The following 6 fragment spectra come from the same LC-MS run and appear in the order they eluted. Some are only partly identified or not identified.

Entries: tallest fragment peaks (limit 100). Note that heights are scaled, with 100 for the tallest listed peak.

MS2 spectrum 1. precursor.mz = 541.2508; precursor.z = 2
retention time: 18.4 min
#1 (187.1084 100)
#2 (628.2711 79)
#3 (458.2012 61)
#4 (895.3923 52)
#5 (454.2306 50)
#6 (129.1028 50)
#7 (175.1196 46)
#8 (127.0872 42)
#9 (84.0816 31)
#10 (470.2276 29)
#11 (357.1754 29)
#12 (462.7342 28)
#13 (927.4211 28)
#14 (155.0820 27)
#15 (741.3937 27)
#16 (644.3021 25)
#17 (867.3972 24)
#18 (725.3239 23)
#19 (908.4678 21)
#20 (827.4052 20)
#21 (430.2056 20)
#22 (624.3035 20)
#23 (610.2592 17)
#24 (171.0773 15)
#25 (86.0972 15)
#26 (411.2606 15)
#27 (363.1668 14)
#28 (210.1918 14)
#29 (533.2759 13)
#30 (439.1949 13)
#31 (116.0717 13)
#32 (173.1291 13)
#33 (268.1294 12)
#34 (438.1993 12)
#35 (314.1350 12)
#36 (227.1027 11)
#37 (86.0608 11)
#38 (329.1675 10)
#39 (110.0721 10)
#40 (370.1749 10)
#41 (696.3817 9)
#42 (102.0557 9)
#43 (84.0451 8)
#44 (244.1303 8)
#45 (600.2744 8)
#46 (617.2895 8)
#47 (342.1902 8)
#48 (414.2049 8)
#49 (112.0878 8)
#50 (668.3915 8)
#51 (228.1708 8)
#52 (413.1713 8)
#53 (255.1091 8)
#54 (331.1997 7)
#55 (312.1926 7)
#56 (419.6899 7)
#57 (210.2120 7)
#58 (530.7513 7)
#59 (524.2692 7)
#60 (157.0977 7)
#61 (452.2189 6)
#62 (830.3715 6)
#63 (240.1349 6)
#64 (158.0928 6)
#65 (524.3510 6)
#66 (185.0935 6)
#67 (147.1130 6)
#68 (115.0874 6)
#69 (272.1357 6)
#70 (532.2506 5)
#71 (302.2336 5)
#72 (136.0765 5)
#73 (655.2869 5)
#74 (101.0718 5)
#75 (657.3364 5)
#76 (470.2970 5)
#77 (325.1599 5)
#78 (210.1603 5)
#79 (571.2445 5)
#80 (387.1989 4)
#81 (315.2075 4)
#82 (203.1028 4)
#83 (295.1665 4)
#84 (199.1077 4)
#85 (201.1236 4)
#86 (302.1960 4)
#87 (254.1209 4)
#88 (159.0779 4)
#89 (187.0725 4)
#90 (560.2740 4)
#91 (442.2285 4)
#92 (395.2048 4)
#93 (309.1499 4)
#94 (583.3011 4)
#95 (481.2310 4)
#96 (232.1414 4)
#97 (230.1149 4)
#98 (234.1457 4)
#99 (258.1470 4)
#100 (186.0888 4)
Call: GPPGEPGEEGR
Match probability: 65%
Runners-up: none close
Peak annotations: 84.0451 imm(E-H2O); 102.0557 imm(E); 112.0878 imm(R-NH3); 127.0872 a2; 155.0820 b2; 158.0928 y1-NH3; 175.1196 y1; 232.1414 y2; 438.1993 b5; 532.2506 parent-H2O++; 644.3021 y6; 830.3715 y8; 927.4211 y9

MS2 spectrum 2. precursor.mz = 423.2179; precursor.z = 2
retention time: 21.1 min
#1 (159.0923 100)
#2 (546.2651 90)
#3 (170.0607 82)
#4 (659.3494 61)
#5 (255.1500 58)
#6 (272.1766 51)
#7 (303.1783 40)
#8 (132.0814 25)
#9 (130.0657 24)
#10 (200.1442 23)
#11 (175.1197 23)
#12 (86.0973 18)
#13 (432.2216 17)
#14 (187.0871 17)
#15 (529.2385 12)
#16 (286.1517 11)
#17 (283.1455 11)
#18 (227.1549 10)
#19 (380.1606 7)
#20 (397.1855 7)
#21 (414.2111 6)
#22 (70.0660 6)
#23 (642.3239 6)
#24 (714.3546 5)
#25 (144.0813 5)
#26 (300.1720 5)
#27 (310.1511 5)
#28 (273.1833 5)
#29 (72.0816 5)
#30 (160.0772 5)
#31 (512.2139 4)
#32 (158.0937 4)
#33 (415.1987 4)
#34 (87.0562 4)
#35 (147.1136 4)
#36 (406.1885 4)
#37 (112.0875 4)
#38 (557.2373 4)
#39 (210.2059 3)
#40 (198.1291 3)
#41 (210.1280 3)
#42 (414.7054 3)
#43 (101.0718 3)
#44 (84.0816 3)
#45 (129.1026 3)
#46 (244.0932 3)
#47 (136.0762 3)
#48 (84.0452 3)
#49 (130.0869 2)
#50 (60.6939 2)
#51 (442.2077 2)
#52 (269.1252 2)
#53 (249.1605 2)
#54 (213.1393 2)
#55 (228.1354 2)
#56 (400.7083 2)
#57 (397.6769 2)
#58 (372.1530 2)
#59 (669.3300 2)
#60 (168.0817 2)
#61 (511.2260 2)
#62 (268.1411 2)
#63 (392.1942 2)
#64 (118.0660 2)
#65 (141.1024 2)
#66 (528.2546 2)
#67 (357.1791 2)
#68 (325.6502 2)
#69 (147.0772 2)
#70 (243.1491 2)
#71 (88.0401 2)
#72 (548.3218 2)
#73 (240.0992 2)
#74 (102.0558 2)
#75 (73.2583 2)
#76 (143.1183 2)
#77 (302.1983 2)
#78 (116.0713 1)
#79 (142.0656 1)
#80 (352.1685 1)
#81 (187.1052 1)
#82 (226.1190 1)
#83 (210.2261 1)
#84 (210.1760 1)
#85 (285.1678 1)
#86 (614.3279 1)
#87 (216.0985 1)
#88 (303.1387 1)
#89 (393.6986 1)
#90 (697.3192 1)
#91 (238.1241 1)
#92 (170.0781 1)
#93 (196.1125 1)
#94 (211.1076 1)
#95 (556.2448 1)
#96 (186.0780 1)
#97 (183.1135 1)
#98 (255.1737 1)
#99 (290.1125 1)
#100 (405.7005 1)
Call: WIADGQR
Match probability: 45%
Runners-up: none close
Peak annotations: 84.0452 imm(Q-NH3); 86.0973 imm(L/I); 88.0401 imm(D); 101.0718 imm(Q); 112.0875 imm(R-NH3); 158.0937 y1-NH3; 159.0923 imm(W); 175.1197 y1; 244.0932 internal ADG; 272.1766 a2; 285.1678 y2-H2O; 286.1517 y2-NH3; 300.1720 b2; 303.1783 y2; 357.1791 internal IADG; 372.1530 internal ADGQ; 414.2111 parent-H2O++; 414.7054 parent-NH3++; 528.2546 y5-H2O; 529.2385 y5-NH3; 546.2651 y5; 642.3239 y6-NH3; 659.3494 y6

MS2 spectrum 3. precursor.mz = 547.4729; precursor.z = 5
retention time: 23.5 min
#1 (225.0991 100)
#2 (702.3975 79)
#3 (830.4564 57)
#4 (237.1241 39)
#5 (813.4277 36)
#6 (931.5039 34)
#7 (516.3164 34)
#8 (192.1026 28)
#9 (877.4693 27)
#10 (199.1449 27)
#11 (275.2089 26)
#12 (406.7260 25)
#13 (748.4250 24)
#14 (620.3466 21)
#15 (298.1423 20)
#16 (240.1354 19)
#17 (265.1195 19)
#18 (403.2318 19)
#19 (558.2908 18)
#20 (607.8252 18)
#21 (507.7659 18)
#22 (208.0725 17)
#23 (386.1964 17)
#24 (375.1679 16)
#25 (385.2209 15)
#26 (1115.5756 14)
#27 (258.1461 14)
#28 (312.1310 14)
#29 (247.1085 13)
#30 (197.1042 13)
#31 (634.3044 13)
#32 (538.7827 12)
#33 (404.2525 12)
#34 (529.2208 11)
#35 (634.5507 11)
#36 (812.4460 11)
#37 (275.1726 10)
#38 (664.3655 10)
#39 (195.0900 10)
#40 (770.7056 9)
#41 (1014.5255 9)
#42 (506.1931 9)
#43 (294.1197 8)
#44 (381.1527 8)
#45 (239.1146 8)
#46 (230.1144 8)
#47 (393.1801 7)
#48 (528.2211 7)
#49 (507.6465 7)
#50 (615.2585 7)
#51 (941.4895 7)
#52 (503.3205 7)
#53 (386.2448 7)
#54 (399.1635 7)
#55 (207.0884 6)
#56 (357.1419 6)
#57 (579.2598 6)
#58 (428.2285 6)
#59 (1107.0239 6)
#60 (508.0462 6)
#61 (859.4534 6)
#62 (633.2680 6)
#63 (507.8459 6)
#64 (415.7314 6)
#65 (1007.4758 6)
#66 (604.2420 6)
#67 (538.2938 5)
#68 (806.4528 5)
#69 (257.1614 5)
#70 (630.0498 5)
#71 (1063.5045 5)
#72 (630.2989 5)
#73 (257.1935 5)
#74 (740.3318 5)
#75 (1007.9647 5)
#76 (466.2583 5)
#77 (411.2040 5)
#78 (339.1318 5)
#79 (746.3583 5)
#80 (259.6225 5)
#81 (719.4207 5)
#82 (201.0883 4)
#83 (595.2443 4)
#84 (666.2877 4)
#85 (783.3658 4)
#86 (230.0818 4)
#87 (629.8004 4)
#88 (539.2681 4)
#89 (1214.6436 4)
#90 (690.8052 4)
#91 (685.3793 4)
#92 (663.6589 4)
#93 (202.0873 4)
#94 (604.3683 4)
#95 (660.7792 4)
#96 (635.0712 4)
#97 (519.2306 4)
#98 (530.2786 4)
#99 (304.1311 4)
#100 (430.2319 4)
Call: no reliable match

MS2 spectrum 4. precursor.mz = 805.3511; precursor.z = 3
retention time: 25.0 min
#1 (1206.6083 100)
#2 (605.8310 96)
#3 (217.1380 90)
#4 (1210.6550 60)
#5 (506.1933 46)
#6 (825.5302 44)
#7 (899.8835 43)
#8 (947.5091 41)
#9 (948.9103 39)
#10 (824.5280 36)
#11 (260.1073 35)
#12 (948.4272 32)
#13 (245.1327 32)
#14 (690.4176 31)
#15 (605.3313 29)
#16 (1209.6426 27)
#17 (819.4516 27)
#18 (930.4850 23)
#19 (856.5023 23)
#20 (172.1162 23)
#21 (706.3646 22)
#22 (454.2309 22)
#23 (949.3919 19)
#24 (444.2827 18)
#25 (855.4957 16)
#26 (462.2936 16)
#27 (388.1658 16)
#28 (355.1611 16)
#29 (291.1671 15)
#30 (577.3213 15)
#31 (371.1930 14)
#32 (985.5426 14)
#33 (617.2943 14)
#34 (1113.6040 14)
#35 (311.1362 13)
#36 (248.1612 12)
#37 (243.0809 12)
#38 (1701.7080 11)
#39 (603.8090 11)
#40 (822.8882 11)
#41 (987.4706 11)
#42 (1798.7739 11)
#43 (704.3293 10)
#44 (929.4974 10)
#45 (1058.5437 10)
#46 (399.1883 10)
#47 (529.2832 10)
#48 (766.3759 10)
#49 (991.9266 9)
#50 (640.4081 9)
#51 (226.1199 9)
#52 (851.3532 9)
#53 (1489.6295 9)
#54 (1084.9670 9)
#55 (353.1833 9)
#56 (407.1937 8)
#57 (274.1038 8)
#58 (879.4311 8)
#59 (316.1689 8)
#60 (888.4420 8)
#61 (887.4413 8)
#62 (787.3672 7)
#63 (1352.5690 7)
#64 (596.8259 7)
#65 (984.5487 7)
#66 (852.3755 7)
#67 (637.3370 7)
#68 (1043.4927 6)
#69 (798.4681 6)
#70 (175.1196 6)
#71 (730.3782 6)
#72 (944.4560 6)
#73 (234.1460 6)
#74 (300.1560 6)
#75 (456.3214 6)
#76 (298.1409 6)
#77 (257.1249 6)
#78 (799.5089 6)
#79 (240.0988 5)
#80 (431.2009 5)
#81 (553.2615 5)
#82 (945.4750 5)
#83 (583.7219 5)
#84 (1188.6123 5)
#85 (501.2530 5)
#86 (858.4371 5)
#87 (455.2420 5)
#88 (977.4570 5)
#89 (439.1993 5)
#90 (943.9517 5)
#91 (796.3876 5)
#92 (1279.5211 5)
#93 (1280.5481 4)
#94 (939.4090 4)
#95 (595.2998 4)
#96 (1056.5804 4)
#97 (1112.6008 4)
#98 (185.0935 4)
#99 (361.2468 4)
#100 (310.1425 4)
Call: unidentified

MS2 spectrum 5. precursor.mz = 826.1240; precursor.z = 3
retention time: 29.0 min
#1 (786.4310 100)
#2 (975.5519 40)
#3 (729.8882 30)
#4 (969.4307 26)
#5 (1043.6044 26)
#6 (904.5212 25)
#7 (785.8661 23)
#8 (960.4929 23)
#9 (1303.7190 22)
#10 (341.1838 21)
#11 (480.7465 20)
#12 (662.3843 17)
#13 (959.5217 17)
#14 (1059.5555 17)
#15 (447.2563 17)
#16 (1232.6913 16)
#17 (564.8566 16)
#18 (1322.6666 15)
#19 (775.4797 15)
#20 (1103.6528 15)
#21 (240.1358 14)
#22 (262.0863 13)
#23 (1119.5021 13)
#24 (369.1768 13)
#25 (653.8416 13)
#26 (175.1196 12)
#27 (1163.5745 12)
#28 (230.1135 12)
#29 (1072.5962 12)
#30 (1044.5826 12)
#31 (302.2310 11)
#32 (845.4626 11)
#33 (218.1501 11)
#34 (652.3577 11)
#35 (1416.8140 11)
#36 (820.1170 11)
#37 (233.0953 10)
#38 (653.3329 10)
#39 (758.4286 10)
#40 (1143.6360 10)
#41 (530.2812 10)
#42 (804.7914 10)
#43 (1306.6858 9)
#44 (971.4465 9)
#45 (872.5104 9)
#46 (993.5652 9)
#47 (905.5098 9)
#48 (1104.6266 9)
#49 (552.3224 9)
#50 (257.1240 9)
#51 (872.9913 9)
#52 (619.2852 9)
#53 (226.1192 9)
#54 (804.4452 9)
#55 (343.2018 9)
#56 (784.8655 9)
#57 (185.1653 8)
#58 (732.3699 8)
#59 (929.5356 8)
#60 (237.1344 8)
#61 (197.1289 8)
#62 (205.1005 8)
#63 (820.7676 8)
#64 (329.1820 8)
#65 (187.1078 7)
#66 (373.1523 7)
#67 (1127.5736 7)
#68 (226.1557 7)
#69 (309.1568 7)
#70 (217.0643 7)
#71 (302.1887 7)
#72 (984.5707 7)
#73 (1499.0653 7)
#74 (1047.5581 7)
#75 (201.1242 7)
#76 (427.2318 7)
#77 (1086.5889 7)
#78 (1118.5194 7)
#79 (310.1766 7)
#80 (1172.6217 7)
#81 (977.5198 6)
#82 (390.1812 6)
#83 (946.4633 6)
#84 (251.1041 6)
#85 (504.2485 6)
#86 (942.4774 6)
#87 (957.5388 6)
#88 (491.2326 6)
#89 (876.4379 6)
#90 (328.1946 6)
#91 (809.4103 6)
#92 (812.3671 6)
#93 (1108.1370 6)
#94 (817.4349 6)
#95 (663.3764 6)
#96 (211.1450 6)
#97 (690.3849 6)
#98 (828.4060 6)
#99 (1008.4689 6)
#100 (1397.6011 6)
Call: unidentified

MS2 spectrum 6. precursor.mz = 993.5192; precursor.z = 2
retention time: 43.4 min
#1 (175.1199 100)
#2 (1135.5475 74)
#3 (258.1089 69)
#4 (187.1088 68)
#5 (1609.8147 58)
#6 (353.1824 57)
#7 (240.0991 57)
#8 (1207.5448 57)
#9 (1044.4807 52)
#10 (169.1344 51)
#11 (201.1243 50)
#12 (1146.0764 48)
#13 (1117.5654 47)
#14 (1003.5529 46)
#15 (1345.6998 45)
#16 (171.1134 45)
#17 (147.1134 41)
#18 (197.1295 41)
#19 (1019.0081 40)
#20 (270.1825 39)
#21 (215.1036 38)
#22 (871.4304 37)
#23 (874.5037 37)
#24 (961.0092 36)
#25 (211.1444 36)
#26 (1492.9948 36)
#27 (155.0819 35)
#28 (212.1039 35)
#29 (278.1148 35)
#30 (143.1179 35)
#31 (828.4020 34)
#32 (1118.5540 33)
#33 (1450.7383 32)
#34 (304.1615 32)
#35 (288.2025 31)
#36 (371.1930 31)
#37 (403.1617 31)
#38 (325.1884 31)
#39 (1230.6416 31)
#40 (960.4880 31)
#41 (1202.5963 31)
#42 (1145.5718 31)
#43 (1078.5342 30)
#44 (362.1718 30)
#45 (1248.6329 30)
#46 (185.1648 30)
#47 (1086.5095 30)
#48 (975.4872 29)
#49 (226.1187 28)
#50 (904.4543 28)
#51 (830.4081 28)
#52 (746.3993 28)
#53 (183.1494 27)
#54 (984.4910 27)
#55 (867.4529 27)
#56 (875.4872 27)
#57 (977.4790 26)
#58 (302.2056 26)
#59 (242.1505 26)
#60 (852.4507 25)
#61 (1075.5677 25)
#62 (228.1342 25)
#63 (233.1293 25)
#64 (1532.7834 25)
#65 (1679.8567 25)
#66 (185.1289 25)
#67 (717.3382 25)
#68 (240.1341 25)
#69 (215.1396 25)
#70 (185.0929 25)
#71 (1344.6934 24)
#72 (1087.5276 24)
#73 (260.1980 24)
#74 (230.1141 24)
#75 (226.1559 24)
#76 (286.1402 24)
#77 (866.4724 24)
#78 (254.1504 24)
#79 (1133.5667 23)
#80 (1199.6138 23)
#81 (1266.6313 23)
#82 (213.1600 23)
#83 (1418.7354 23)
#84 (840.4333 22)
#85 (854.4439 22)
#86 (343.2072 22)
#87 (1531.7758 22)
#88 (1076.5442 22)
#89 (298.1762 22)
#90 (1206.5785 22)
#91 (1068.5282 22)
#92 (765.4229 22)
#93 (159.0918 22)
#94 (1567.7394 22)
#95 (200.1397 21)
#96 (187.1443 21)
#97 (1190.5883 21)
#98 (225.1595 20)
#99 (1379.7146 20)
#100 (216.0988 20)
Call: no confident match

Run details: Species: Ursus arctos arctos. Sample conditions: material: blood plasma (EDTA); extract: 50K MWCO filter permeate. The enzyme used for digestion was trypsin. Precursors were fragmented using HCD; instrument: Q Exactive HF.